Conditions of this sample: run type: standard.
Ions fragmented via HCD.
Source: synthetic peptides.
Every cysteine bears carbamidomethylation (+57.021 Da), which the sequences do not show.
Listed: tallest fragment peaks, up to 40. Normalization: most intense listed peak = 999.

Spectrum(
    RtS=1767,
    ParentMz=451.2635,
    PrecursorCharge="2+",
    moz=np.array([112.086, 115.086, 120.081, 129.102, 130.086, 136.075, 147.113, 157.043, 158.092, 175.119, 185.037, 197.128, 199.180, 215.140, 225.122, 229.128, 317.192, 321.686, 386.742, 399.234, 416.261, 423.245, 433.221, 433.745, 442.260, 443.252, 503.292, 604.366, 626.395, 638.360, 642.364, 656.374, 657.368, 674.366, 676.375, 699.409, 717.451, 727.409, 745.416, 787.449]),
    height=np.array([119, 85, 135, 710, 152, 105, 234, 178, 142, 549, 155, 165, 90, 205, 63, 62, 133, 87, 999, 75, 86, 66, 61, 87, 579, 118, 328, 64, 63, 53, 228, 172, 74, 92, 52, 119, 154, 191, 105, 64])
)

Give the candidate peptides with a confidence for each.
EIRSVAAR
Conf.: high
Close rivals: nothing close

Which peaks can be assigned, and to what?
[(112.09, "immonium R-NH3"), (158.09, "y1-NH3"), (175.12, "y1"), (215.14, "a2"), (225.12, "b2-H2O"), (229.13, "y2-NH3"), (317.19, "y3"), (321.69, "y6-NH3²⁺"), (386.74, "y7²⁺"), (399.23, "b3"), (416.26, "y4"), (442.26, "precursor-H2O²⁺"), (503.29, "y5"), (638.36, "b6-H2O"), (642.36, "y6-NH3"), (656.37, "b6"), (699.41, "a7"), (727.41, "b7")]

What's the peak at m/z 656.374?
Ion b6 is the peak at m/z 656.374: the first 6 residues (EIRSVA), charge 1+.

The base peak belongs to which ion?
The ion observed at m/z 386.742 is y7²⁺. It represents the last 7 residues (IRSVAAR), charge 2+.

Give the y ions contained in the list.
y1, y3, y4, y5 and y7.

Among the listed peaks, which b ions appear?
b3, b6 and b7.